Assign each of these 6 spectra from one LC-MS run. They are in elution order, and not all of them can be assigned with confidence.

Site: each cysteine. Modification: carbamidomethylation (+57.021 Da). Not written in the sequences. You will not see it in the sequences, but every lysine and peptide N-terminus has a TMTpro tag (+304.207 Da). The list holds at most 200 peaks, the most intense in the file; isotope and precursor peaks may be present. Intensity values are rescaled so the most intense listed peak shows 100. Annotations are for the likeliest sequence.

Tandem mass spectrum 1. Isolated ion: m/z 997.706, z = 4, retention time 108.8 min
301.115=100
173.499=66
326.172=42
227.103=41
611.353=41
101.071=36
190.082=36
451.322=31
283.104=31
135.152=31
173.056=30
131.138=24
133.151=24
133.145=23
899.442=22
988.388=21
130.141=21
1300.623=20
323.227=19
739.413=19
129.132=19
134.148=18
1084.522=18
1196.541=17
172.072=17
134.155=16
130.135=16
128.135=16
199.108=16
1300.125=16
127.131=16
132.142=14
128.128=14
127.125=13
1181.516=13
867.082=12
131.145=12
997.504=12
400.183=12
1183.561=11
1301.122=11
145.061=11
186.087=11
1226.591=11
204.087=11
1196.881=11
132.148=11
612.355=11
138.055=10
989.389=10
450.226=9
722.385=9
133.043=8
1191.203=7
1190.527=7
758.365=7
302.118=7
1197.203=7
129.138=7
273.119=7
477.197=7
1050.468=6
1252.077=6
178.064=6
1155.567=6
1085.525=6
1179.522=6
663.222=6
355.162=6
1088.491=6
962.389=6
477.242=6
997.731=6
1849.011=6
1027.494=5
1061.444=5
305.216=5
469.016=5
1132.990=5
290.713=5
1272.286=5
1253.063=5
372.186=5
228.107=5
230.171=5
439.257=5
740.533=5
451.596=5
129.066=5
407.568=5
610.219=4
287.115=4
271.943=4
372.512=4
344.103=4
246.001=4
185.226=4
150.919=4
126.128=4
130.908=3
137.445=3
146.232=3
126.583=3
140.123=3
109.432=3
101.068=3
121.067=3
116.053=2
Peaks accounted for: 451.322 y1 | 611.353 y2 | 739.413 y3 | 899.442 y4 | 450.226 y4²⁺ | 1027.494 y5 | 1084.522 y6 | 1155.567 y7 | 1226.591 y8 | 722.385 y3-NH3 | 1196.541 y19-H2O²⁺ | 101.071 imm. Q | 133.043 imm. C(cam) | 305.216 whole tag | 126.128 tag reporter | 127.125 tag reporter | 127.131 tag reporter | 128.128 tag reporter | 128.135 tag reporter | 129.132 tag reporter | 129.138 tag reporter | 130.135 tag reporter | 130.141 tag reporter | 131.138 tag reporter | 131.145 tag reporter | 132.142 tag reporter | 132.148 tag reporter | 133.145 tag reporter | 133.151 tag reporter | 134.148 tag reporter | 134.155 tag reporter | 135.152 tag reporter | 612.355 y2 13C | 1085.525 y6 13C
Proposed peptide: DGQVPEVLGCGCDPHGSISSQCDAAGQCQCK as its M+2 isotope (prob. 0.85) or none of these (prob. 0.15)
Explained intensity: 40%; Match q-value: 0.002; Taxon: Mus musculus

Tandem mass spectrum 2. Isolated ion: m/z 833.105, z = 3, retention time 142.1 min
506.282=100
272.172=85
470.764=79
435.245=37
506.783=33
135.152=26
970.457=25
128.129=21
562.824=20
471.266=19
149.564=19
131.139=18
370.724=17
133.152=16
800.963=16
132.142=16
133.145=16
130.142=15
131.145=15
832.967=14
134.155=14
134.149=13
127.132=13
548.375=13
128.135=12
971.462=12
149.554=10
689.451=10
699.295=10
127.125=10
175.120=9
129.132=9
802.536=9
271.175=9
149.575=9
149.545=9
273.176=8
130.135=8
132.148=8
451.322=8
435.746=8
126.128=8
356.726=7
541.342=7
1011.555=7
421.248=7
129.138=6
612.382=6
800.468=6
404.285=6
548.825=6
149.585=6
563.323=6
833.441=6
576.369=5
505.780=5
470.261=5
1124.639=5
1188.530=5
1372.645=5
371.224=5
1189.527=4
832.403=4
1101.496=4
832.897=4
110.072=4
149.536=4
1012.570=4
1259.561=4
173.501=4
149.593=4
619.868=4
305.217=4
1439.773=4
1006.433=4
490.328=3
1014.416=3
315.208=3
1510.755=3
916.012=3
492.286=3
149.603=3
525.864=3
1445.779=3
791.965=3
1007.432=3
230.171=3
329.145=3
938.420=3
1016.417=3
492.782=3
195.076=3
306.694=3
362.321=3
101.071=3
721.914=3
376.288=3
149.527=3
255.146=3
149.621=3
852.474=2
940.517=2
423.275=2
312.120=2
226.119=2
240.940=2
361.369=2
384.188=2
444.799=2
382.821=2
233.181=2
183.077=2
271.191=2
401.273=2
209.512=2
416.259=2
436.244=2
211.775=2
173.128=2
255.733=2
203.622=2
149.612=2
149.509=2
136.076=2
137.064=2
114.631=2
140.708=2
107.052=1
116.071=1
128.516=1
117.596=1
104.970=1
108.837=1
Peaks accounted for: 175.120 y1 | 272.172 y2 | 970.457 y9 | 1101.496 y10 | 1188.530 y11 | 1259.561 y12 | 1372.645 y13 | 404.285 b1 | 541.342 b2 | 271.175 b2²⁺ | 612.382 b3 | 306.694 b3²⁺ | 370.724 b4²⁺ | 435.245 b5²⁺ | 940.517 b6 | 470.764 b6²⁺ | 1011.555 b7 | 506.282 b7²⁺ | 1124.639 b8 | 562.824 b8²⁺ | 255.146 y2-NH3 | 376.288 a1 | 226.119 internal-PGA | 329.145 internal-AQE | 101.071 imm. Q | 110.072 imm. H | 305.217 whole tag | 126.128 tag reporter | 127.125 tag reporter | 127.132 tag reporter | 128.129 tag reporter | 128.135 tag reporter | 129.132 tag reporter | 129.138 tag reporter | 130.135 tag reporter | 130.142 tag reporter | 131.139 tag reporter | 131.145 tag reporter | 132.142 tag reporter | 132.148 tag reporter | 133.145 tag reporter | 133.152 tag reporter | 134.149 tag reporter | 134.155 tag reporter | 135.152 tag reporter | 273.176 y2 13C | 371.224 b4²⁺ 13C | 435.746 b5²⁺ 13C | 436.244 b5²⁺ 13C2 | 471.266 b6²⁺ 13C | 506.783 b7²⁺ 13C | 563.323 b8²⁺ 13C | 971.462 y9 13C | 1189.527 y11 13C
Proposed peptide: VHAQEAAIIASMPGAQETDPR as its M+1 isotope (prob. 0.99)
Explained intensity: 71%; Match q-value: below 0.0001; Taxon: Mus musculus

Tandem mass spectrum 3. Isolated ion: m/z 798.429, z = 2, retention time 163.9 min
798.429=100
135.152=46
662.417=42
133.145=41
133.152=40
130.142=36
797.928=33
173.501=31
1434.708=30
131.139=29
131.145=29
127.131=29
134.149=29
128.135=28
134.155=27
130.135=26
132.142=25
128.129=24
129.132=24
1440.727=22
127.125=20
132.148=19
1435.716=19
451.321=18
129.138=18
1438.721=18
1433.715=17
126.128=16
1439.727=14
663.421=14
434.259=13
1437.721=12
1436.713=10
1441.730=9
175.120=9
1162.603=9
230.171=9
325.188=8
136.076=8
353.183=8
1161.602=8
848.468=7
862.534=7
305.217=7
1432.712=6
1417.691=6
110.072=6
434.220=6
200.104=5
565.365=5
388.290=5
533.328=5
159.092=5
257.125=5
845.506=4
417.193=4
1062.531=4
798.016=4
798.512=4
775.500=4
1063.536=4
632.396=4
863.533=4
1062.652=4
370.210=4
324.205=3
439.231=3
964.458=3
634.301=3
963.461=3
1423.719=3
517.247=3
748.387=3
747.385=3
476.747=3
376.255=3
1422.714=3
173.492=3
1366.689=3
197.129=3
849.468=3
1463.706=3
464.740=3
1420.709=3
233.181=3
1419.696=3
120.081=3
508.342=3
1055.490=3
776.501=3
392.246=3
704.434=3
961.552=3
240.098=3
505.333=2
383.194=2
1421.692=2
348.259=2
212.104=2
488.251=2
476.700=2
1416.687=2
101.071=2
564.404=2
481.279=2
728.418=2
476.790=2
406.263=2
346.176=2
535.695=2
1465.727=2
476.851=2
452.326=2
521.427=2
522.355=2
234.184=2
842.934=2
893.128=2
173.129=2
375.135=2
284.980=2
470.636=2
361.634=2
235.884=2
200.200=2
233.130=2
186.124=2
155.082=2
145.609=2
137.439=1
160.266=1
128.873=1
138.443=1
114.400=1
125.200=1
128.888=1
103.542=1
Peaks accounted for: 175.120 y1 | 434.220 y3 | 634.301 y5 | 747.385 y6 | 963.461 y8 | 1062.531 y9 | 1161.602 y10 | 434.259 b1 | 533.328 b2 | 632.396 b3 | 848.468 b5 | 961.552 b6 | 417.193 y3-NH3 | 406.263 a1 | 505.333 a2 | 797.928 prec²⁺ | 305.217 whole tag | 126.128 tag reporter | 127.125 tag reporter | 127.131 tag reporter | 128.129 tag reporter | 128.135 tag reporter | 129.132 tag reporter | 129.138 tag reporter | 130.135 tag reporter | 130.142 tag reporter | 131.139 tag reporter | 131.145 tag reporter | 132.142 tag reporter | 132.148 tag reporter | 133.145 tag reporter | 133.152 tag reporter | 134.149 tag reporter | 134.155 tag reporter | 135.152 tag reporter | 748.387 y6 13C | 798.429 prec²⁺ 13C | 849.468 b5 13C | 964.458 y8 13C | 1063.536 y9 13C | 1162.603 y10 13C
Proposed peptide: EVVSELAECVR as its M+1 isotope (prob. 0.99)
Explained intensity: 59%; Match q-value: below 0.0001; Taxon: Mus musculus

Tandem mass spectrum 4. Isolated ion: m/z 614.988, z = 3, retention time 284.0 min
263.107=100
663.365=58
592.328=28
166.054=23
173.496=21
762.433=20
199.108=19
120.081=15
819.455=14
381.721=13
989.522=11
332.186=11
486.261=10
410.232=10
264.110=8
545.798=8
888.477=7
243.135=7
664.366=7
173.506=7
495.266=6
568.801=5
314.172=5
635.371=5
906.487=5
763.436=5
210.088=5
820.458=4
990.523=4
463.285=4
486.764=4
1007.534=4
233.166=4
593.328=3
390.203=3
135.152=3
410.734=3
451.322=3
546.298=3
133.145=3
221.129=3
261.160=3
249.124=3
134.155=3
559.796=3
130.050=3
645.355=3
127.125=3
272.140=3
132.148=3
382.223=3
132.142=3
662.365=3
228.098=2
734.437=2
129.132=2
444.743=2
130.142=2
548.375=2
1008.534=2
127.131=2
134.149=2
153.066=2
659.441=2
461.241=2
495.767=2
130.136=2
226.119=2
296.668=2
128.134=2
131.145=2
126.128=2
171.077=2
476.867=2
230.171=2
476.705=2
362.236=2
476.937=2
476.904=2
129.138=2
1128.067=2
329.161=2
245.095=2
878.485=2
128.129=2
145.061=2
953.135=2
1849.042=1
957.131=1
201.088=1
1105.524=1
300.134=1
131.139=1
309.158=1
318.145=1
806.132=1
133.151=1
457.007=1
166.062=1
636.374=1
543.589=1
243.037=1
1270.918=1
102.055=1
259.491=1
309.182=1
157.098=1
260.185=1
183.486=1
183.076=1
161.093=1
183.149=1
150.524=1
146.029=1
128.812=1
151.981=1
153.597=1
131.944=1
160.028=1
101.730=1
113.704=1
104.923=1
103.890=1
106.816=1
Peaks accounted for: 166.054 y1 | 263.107 y2 | 362.236 b1 | 463.285 b2 | 592.328 b3 | 663.365 b4 | 762.433 b5 | 819.455 b6 | 906.487 b7 | 1007.534 b8 | 199.108 y2-CH4SO | 245.095 y2-H2O | 645.355 b4-H2O | 888.477 b7-H2O | 989.522 b8-H2O | 635.371 a4 | 734.437 a5 | 145.061 internal-GS | 157.098 internal-VG | 183.076 internal-EA-H2O | 201.088 internal-EA | 221.129 internal-TF-CO | 233.166 internal-FL-CO | 243.135 internal-LE | 249.124 internal-TF | 261.160 internal-FL | 314.172 internal-LEA | 390.203 internal-FLE | 461.241 internal-FLEA | 102.055 imm. E | 120.081 imm. F | 126.128 tag reporter | 127.125 tag reporter | 127.131 tag reporter | 128.129 tag reporter | 128.134 tag reporter | 129.132 tag reporter | 129.138 tag reporter | 130.136 tag reporter | 130.142 tag reporter | 131.139 tag reporter | 131.145 tag reporter | 132.142 tag reporter | 132.148 tag reporter | 133.145 tag reporter | 133.151 tag reporter | 134.149 tag reporter | 134.155 tag reporter | 135.152 tag reporter | 264.110 y2 13C | 593.328 b3 13C | 636.374 a4 13C | 664.366 b4 13C | 763.436 b5 13C | 820.458 b6 13C | 990.523 b8-H2O 13C | 1008.534 b8 13C
Proposed peptide: GTEAVGSTFLEAIPM[+15.9949] (prob. 0.98)
Explained intensity: 70%; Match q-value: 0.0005; Taxon: Bos taurus

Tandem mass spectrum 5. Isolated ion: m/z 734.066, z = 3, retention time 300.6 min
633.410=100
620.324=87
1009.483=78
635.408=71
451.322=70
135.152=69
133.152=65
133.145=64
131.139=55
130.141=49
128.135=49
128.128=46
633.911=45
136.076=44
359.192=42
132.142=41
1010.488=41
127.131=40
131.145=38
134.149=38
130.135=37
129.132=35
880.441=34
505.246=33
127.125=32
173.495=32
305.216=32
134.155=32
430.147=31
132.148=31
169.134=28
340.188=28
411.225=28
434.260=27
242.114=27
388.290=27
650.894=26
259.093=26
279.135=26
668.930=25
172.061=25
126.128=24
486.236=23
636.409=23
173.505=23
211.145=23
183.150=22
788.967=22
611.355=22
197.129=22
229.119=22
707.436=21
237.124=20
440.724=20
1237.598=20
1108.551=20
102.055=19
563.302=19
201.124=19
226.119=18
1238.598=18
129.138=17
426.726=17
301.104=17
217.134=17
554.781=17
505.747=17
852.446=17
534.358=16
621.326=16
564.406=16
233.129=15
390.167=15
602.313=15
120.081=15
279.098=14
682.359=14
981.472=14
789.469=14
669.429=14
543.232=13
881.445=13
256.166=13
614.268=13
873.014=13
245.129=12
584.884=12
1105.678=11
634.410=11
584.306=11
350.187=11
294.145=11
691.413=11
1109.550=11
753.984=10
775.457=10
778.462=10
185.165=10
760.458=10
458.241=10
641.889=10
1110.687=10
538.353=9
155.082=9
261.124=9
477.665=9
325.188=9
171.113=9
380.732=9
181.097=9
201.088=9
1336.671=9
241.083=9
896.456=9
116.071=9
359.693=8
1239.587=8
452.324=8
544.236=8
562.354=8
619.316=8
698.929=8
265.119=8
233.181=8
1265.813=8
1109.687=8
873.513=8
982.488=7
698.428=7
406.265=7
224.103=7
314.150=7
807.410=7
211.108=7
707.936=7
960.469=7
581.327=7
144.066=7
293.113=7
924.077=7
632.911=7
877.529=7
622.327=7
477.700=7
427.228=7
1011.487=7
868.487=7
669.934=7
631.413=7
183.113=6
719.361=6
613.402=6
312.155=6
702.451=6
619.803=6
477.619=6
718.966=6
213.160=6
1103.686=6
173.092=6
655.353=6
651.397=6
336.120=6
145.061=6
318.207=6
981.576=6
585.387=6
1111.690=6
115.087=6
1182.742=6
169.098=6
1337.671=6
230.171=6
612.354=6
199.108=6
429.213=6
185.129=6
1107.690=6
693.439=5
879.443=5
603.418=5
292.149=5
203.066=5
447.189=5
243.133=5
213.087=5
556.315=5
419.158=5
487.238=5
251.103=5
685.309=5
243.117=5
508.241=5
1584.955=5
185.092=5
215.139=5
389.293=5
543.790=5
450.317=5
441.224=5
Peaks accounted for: 451.322 y1 | 1009.483 b6 | 1108.551 b7 | 1237.598 b8 | 1336.671 b9 | 562.354 y2-NH3 | 102.055 imm. E | 120.081 imm. F | 126.128 tag reporter | 127.125 tag reporter | 127.131 tag reporter | 128.128 tag reporter | 128.135 tag reporter | 129.132 tag reporter | 129.138 tag reporter | 130.135 tag reporter | 130.141 tag reporter | 131.139 tag reporter | 131.145 tag reporter | 132.142 tag reporter | 132.148 tag reporter | 133.145 tag reporter | 133.152 tag reporter | 134.149 tag reporter | 134.155 tag reporter | 135.152 tag reporter | 452.324 y1 13C | 1010.488 b6 13C | 1011.487 b6 13C2 | 1109.550 b7 13C | 1238.598 b8 13C | 1337.671 b9 13C
Proposed peptide: DIQSCTVEVHFQK as its M+1 isotope (prob. 0.30) or none of these (prob. 0.70)

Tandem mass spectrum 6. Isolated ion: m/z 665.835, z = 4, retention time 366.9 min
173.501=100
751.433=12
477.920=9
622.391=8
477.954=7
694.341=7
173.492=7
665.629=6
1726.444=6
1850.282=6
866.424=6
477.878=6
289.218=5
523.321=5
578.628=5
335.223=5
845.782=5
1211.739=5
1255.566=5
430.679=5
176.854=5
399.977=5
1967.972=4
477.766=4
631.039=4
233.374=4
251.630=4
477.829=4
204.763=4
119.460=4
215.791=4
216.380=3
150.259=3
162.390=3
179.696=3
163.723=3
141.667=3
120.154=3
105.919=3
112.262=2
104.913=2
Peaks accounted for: 694.341 y6 | 866.424 y8 | 523.321 b2 | 622.391 b3 | 751.433 b4
Proposed peptide: AFVEVNEEGTEAAAATAGMMTVR as its M+1 isotope (prob. 0.60) or none of these (prob. 0.40)

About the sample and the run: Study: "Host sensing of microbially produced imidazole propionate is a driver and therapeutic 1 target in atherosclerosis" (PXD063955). Derived from Mus musculus. Digestion enzyme: trypsin. Instrument used: Orbitrap Fusion. Fragmentation used: HCD.